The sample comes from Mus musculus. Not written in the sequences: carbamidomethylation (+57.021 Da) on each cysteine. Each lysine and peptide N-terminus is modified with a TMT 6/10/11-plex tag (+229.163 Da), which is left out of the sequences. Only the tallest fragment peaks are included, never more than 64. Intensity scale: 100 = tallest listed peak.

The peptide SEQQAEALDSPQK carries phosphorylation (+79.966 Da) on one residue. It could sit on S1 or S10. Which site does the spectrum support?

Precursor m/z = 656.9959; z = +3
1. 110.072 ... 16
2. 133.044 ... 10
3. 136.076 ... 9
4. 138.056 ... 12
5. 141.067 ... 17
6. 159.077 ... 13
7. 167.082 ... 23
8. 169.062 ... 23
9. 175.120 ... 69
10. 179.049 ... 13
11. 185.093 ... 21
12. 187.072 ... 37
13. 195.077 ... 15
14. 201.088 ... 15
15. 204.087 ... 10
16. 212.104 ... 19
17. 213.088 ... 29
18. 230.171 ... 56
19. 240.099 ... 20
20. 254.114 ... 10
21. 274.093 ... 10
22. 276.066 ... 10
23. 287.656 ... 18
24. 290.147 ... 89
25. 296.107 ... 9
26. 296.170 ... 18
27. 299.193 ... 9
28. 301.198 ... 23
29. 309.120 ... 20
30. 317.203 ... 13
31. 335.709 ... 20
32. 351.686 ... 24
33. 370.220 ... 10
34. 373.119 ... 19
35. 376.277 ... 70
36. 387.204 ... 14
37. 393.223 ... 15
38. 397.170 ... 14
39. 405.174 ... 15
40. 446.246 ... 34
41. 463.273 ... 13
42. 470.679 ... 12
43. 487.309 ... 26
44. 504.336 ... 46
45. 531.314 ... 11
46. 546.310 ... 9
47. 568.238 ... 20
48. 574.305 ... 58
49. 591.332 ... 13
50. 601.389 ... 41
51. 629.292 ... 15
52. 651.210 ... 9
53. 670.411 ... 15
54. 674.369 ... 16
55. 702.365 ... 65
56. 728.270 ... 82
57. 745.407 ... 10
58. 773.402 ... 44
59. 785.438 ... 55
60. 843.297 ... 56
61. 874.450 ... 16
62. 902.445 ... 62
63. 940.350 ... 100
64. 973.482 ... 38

The modification is on S10: SEQQAEALDS(ph)PQK. Localization to S10 is in line with b3 at 574.305, b4 at 702.365 and b6 at 902.445; localization to S1 is not.

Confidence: near certain, 99%
Fragment matches:
230.171,cleaved tag
301.198,y3^2+
317.203,b1
335.709,y4-H3PO4^2+
376.277,y1
393.223,y5-H3PO4^2+
446.246,b2
487.309,y2-NH3
504.336,y2
546.310,a3
574.305,b3
601.389,y3
670.411,y4-H3PO4
674.369,a4
702.365,b4
745.407,a5
773.402,b5
785.438,y5-H3PO4
874.450,a6
902.445,b6
973.482,b7